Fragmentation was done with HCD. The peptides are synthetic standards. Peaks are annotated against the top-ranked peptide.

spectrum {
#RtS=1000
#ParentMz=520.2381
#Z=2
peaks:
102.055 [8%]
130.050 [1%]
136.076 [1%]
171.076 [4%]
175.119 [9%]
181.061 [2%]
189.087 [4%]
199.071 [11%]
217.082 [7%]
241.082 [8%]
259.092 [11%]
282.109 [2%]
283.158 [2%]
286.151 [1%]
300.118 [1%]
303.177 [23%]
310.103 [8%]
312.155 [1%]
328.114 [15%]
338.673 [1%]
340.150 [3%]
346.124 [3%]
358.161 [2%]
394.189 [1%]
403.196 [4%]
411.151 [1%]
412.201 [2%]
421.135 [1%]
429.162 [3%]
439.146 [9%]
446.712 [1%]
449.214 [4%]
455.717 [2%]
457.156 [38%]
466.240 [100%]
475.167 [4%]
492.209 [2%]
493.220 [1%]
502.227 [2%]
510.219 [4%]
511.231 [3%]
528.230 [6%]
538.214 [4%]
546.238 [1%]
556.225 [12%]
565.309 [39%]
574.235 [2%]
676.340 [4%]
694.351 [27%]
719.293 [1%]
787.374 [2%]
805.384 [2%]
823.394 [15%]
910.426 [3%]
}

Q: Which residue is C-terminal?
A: Arginine [R].

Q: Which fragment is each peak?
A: y1 +R = 175.119, y2 +Q = 303.177, y3 +Y = 466.240, y4 +V = 565.309, y4^2 = 283.158, y5 +E = 694.351, y6 +E = 823.394, y6^2 = 412.201, y7 +S = 910.426, y7^2 = 455.717, b2 +ES = 217.082, b3 +E = 346.124, b4 +E = 475.167, b5 +V = 574.235, y2-17 = 286.151, y3-17 = 449.214, y5-18 = 676.340, y5-18^2 = 338.673, y6-18 = 805.384, y6-18^2 = 403.196, y7-18^2 = 446.712, b2-18 = 199.071, b3-18 = 328.114, b4-18 = 457.156, b5-18 = 556.225, b6-18 = 719.293, a1 = 102.055, a2 = 189.087, a5 = 546.238, p-18^2 = 511.231, int. EE-18 = 241.082, int. EE = 259.092, int. EEV-18 = 340.150, int. EEV = 358.161, immonium Y = 136.076

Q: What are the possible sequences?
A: ESEEVYQR
Certainty: secure, 99%

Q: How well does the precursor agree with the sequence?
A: Calculated m/z 520.2382 implies an error of -0.2 ppm.